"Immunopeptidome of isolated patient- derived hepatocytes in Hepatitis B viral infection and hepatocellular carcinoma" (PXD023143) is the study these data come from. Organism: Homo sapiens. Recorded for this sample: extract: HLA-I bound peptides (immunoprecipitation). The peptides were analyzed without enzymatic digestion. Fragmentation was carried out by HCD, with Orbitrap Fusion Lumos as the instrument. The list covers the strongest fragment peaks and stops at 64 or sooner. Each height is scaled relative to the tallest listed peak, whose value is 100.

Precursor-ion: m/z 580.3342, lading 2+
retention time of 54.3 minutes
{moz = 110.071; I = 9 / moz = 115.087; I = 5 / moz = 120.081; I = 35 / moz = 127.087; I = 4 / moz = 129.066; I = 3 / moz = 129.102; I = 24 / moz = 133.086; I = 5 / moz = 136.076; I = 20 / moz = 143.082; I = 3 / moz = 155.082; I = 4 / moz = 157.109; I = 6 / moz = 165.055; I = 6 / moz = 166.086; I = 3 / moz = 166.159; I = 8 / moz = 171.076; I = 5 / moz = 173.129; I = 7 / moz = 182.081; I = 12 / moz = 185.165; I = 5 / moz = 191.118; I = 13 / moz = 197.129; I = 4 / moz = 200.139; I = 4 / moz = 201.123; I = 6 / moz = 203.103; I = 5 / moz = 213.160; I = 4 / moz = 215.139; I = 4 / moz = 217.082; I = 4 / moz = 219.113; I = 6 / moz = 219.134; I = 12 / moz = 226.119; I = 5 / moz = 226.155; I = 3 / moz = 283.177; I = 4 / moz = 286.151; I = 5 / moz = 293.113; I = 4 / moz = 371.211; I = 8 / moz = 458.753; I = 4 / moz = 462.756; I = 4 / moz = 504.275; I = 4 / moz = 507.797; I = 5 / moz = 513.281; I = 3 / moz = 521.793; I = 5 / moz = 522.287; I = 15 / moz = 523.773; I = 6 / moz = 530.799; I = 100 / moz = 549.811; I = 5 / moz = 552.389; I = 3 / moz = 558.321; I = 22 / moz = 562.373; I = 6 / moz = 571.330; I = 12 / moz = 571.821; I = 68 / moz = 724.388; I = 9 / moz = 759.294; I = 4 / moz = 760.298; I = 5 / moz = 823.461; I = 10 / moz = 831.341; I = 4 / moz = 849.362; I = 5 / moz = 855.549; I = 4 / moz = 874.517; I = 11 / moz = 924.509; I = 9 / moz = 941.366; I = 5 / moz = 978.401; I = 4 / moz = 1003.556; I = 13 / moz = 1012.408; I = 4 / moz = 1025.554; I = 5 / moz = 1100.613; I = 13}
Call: REWLRVTTV - 0.99
Formula: C52H86N16O14 | Bonds covered: 5 of 8 | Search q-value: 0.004 | Protein: Cysteine-rich secretory protein LCCL domain-containing 1 (CRISPLD1, Q9H336) | Taxon: Homo sapiens | Neutral mass: 1158.654 Da | Order not shown by the fragments: W3-R5, V6-T7
Interpreted peaks: y(2)-H2O (201.123) | y(2) (219.134) | b(2) (286.151) | b(5)(2+) (371.211) | b(7)-NH3(2+) (462.756) | b(8)-NH3(2+) (513.281) | b(8)(2+) (521.793) | y(5)-NH3 (558.321) | precursor-H2O(2+) (571.330) | precursor-NH3(2+) (571.821) | b(5)-NH3 (724.388) | b(6)-NH3 (823.461) | y(7) (874.517) | b(7)-NH3 (924.509) | y(8) (1003.556) | b(8)-NH3 (1025.554)